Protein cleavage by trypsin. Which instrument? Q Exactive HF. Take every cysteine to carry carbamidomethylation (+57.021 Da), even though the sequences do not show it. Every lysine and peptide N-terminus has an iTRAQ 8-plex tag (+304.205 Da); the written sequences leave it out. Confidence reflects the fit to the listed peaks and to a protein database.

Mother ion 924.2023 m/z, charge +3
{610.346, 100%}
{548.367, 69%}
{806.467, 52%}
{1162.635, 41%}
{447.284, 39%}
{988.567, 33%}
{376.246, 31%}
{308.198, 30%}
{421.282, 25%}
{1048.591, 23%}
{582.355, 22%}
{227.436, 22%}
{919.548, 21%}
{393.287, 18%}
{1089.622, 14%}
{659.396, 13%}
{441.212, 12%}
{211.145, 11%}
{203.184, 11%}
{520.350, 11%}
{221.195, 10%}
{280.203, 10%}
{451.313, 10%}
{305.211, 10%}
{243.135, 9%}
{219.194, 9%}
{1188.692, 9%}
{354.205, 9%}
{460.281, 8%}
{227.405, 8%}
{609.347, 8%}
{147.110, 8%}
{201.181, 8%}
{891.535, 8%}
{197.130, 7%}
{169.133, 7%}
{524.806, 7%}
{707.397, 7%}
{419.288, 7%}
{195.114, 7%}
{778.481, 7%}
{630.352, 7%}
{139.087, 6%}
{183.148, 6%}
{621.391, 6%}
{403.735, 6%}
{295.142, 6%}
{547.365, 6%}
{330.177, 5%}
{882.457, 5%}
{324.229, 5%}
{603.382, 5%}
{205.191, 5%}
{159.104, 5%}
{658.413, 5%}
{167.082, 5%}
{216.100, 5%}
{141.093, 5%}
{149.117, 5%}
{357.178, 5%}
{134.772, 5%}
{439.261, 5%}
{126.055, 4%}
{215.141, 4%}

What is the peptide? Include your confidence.
  AAYPVLENPPLIVTPSQQPK (prob. 0.99)

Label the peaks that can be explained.
305.211  intact tag
324.229  internal-PLI
376.246  b1
419.288  a2
447.284  b2
451.313  y1
520.350  internal-PPLIV
548.367  y2
582.355  a3
610.346  b3
621.391  internal-PPLIVT
658.413  y3-H2O
659.396  y3-NH3
707.397  b4
806.467  b5
919.548  b6
988.567  y6
1048.591  b7
1089.622  y7
1162.635  b8
1188.692  y8

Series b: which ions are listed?
b1, b2, b3, b4, b5, b6, b7 and b8.

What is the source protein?
Arginine--tRNA ligase, cytoplasmic (RARS1, A0A452FHC1), residues 90 to 109; number of other genes with the same peptide: 4.

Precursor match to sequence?
A theoretical m/z of 924.2036 puts the error at -1.4 ppm.